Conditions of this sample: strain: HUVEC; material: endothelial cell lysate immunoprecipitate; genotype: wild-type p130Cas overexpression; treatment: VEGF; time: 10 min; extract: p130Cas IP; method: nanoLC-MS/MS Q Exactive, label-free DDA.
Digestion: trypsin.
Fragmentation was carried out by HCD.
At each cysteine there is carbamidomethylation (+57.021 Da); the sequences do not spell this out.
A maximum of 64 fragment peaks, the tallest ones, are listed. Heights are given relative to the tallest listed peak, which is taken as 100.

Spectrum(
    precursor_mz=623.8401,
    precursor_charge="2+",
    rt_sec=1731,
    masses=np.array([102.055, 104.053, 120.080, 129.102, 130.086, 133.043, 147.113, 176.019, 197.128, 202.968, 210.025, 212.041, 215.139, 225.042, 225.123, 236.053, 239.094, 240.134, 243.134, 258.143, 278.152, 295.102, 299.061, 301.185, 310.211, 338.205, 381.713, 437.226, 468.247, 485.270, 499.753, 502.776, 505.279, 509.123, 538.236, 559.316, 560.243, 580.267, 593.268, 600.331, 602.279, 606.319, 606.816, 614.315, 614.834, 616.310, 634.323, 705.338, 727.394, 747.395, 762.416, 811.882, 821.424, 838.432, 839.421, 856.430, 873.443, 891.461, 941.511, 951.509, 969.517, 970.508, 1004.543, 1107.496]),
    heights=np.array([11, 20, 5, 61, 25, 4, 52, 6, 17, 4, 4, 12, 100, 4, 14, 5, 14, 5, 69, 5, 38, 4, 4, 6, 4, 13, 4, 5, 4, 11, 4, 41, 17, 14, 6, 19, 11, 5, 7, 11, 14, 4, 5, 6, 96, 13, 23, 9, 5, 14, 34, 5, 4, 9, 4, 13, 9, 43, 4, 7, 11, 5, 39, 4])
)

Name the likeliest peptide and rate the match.
ELLEKENIMK, 99%

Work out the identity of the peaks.
102.055: a1
104.053: M immonium
129.102: y1-H2O
130.086: y1-NH3
147.113: y1
215.139: a2
225.123: b2-H2O
240.134: int. EK-H2O
243.134: b2
258.143: int. EK
278.152: y2
338.205: b3-H2O
381.713: y6^2
437.226: y7-H2O^2
485.270: b8^2
502.776: y8^2
505.279: y4
559.316: y9^2
614.834: parent-H2O^2
616.310: y5-H2O
634.323: y5
762.416: y6
838.432: b7-H2O
839.421: b7-NH3
873.443: y7-H2O
891.461: y7
951.509: b8-H2O
969.517: b8
1004.543: y8

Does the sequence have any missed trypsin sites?
1 found, after K5.

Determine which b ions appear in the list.
b2 and b8.

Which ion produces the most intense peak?
m/z 215.139 is labelled a2, which refers to the first 2 residues (EL), charge 1+, minus CO.

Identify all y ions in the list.
y1, y2, y4, y5, y6, y7, y8 and y9.